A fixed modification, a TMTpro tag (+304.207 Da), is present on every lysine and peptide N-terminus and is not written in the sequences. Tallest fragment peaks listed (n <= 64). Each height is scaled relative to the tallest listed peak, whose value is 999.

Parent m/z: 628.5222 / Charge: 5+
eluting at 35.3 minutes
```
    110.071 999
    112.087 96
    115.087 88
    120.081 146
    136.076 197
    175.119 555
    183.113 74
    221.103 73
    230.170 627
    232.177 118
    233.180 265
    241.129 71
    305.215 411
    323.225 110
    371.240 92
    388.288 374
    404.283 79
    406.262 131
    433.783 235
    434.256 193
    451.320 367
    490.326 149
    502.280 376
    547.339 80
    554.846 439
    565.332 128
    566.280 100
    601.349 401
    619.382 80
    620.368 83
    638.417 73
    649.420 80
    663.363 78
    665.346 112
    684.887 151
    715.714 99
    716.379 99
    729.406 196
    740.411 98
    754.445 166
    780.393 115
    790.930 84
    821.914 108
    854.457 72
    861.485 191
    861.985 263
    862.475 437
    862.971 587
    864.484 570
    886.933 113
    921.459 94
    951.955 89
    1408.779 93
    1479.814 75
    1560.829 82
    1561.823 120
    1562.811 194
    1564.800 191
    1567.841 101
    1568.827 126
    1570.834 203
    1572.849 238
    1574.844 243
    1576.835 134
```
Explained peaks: 175.119 = y1; 566.280 = y4; 665.346 = y5; 434.256 = b1; 433.783 = b2^2; 490.326 = b3^2; 554.846 = b4^2; 620.368 = b5^2; 684.887 = b6^2; 502.280 = y4-CH4SO; 601.349 = y5-CH4SO; 729.406 = y6-CH4SO; 406.262 = a1; 110.071 = imm(H); 112.087 = imm(R-NH3); 305.215 = tag ion
Top hit: EKLEMEM[Oxidation]EAARHEHQVM[Oxidation]LMR
Confidence: tentative, 45%
Close rivals: EKLEMEM[Oxidation]EAARHEHQVMLM[Oxidation]R (tentative, 40%); none of these (speculative, 15%)
These differ only in where the modification sits.
Source protein: Non-POU domain-containing octamer-binding protein (NONO, Q15233); Position in protein: 294-313; Protein's organism: Homo sapiens

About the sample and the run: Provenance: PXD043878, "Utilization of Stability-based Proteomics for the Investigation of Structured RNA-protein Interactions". The analysed material came from Homo sapiens. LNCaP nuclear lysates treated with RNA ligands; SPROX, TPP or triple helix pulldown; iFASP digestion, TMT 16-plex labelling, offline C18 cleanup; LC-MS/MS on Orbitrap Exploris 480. Conditions of this sample: strain: LNCaP; material: nuclear lysate. The protease used was trypsin. The spectra come from Orbitrap Exploris 480, and fragmentation was by HCD.